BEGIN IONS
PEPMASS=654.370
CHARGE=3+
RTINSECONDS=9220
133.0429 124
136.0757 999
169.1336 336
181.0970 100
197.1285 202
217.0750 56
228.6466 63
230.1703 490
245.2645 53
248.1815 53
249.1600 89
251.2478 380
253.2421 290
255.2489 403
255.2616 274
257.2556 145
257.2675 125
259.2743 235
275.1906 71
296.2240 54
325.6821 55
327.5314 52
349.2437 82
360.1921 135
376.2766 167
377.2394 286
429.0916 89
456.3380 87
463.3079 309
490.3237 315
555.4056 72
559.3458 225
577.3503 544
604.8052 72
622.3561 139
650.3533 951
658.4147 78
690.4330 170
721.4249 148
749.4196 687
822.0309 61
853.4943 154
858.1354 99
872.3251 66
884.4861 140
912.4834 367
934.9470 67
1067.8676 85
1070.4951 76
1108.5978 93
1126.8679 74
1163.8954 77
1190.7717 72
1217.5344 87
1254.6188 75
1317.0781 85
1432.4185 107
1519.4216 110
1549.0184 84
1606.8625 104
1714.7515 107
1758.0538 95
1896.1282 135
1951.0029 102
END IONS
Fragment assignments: 376.2766 = y1, 463.3079 = y2, 577.3503 = y3, 690.4330 = y4, 853.4943 = y5, 377.2394 = b1, 490.3237 = b2, 650.3533 = b3, 749.4196 = b4, 912.4834 = b5, 1108.5978 = b7, 559.3458 = y3-H2O, 349.2437 = a1, 622.3561 = a3, 721.4249 = a4, 884.4861 = a5, 169.1336 = PV-CO internal, 197.1285 = PV internal, 360.1921 = VYP internal, 133.0429 = Imm-C(cam), 136.0757 = Imm-Y, 230.1703 = whole tag
Possible sequences:
1. (tmt)-FIC(cam)VYPVYINSK(tmt) - almost certain, 99%
Modifications: a TMT 6/10/11-plex tag on the N-terminus, carbamidomethylation on C3 and a TMT 6/10/11-plex tag on K12
Calculated mass: 1960.0898 Da
Explained intensity: 60%
From protein: Signal recognition particle 19 kDa protein (A0A3Q2EBI7)
Protein's organism: Cyprinodon variegatus
Stretches of unproven order: P6-V7

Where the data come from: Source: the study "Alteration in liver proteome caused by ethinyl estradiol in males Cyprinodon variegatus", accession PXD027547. Source organism: Cyprinodon variegatus. Conditions of this sample: run type: fraction series; material: liver; sex: male; TMT mix: 5 ethinyl estradiol 100 ng/L pools and 5 solvent control (DMSO) pools; time: 7 days exposure. Proteins were subjected to digestion with trypsin. The spectra were recorded on LTQ Orbitrap Elite.